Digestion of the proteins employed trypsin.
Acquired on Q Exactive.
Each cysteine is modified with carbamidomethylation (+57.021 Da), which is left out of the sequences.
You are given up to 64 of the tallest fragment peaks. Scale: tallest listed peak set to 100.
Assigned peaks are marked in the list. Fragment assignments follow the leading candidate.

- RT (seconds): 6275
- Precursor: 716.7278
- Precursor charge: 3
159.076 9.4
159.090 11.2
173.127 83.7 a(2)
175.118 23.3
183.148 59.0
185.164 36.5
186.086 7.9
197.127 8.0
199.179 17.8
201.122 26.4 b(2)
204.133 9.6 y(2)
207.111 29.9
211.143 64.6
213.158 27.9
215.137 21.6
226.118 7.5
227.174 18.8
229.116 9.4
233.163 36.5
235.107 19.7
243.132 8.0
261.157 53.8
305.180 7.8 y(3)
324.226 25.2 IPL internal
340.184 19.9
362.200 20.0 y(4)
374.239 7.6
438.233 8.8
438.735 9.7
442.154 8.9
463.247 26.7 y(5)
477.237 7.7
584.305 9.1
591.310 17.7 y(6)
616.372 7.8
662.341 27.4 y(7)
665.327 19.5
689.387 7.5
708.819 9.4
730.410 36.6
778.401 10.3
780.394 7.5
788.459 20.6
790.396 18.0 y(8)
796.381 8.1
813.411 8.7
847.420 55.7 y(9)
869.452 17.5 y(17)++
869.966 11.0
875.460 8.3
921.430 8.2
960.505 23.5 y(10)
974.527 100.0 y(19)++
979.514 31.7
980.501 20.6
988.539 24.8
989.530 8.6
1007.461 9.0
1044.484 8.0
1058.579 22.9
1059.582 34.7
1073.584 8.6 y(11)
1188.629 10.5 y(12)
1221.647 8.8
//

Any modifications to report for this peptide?
No modification to report.

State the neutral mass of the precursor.
2147.162 Da = 3 × (m/z − 1.00728).

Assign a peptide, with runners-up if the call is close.
SIPLLLEGHDLLGQAQTGTGK, very strong, 99%

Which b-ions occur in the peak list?
b2.

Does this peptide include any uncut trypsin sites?
No missed cleavages.